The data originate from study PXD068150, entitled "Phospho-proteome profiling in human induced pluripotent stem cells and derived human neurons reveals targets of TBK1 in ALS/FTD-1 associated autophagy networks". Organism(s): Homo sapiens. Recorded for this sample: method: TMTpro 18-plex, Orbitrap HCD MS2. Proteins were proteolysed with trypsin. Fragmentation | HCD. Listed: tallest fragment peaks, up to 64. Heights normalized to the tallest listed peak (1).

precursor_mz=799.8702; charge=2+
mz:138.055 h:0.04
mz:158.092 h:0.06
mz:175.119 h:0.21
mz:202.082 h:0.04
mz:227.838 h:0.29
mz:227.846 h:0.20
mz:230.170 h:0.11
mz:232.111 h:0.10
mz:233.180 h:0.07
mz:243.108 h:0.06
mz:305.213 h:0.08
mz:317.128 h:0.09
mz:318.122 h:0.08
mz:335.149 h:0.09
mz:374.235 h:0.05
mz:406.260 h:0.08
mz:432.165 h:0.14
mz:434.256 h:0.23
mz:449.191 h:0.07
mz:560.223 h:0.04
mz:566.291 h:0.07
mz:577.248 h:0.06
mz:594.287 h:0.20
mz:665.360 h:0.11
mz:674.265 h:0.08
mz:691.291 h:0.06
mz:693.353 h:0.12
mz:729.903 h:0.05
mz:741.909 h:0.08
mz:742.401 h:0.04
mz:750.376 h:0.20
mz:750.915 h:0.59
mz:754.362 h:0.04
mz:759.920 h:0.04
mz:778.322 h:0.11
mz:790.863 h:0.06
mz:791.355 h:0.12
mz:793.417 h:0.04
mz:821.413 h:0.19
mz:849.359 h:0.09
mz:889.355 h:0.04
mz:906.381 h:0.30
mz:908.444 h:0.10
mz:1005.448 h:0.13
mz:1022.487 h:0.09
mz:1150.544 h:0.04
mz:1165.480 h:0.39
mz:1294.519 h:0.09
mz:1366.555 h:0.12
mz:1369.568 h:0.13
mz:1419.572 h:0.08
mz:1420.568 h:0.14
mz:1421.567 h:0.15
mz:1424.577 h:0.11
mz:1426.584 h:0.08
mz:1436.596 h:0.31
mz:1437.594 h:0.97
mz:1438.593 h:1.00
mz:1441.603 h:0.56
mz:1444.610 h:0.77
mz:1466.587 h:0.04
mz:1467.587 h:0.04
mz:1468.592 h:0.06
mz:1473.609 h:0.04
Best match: [+304.2071]-EC[+57.0215]VGASNQNC[+57.0215]R (very strong, 99%)
Mods: a TMTpro tag on the N-terminus, carbamidomethylation on C2 and carbamidomethylation on C10; Molecular formula: C55[13C]7H104N20[15N]2O23S2; Mass error: -0.2 ppm; Bond coverage: 10 of 10; Protein: Acetyl-coenzyme A transporter 1 (SLC33A1, O00400); Measured neutral mass: 1597.726 Da; Order not shown by the fragments: none
Matched peaks:
* 175.119 = y1
* 335.149 = y2
* 449.191 = y3
* 577.248 = y4
* 691.291 = y5
* 778.322 = y6
* 849.359 = y7
* 906.381 = y8
* 1005.448 = y9
* 1165.480 = y10
* 434.256 = b1
* 594.287 = b2
* 693.353 = b3
* 750.376 = b4
* 821.413 = b5
* 908.444 = b6
* 1022.487 = b7
* 1150.544 = b8
* 158.092 = y1-NH3
* 318.122 = y2-NH3
* 432.165 = y3-NH3
* 560.223 = y4-NH3
* 674.265 = y5-NH3
* 889.355 = y8-NH3
* 406.260 = a1
* 566.291 = a2
* 665.360 = a3
* 793.417 = a5
* 790.863 = p-H2O^2+
* 791.355 = p-NH3^2+
* 317.128 = int C[+57.0215]VG
* 305.213 = intact tag